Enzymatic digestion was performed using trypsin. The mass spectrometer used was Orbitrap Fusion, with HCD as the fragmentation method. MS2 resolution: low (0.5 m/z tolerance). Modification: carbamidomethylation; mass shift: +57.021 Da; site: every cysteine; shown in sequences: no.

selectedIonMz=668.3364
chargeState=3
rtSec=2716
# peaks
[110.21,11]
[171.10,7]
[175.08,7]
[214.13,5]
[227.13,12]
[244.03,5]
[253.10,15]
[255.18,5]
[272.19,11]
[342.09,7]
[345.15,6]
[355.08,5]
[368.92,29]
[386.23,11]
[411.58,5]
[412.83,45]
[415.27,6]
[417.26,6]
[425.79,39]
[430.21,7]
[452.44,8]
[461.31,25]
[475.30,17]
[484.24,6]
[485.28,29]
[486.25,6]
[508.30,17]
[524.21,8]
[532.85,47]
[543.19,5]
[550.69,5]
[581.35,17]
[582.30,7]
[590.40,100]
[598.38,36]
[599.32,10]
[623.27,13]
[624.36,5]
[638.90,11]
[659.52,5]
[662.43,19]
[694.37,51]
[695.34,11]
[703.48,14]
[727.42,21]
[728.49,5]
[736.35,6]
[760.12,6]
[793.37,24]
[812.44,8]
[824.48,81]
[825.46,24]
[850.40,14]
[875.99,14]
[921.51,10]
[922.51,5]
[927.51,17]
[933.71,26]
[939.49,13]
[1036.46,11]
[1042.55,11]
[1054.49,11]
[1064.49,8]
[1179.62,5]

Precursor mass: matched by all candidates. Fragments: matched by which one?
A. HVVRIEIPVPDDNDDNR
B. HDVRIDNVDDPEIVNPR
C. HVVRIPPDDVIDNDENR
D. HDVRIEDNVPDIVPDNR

The answer is B. Matches among the b and y ions: 2 for A, 26 for B, 5 for C and 5 for D.

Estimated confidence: 99%
Interpreted peaks: [(175.08, "y1"), (253.10, "b2"), (272.19, "y2"), (368.92, "b6++"), (386.23, "y3"), (412.83, "y7++"), (425.79, "b7++"), (461.31, "y8-H2O++"), (475.30, "b8++"), (485.28, "y4"), (486.25, "y4 M+1"), (508.30, "b4"), (524.21, "b9-NH3++ or b9-H2O++"), (532.85, "b9++"), (581.35, "y5-NH3 or b10-H2O++"), (590.40, "b10++"), (598.38, "y5"), (599.32, "y5 M+1"), (638.90, "b11++"), (662.43, "prec-H2O+++"), (694.37, "b12-H2O++"), (703.48, "b12++"), (727.42, "y6"), (728.49, "y6 M+1"), (736.35, "b6"), (760.12, "b13++"), (824.48, "y7"), (825.46, "y7 M+1"), (850.40, "b7"), (875.99, "y15++"), (921.51, "y8-H2O or a8"), (933.71, "y16++"), (939.49, "y8"), (1054.49, "y9"), (1064.49, "b9"), (1179.62, "b10")]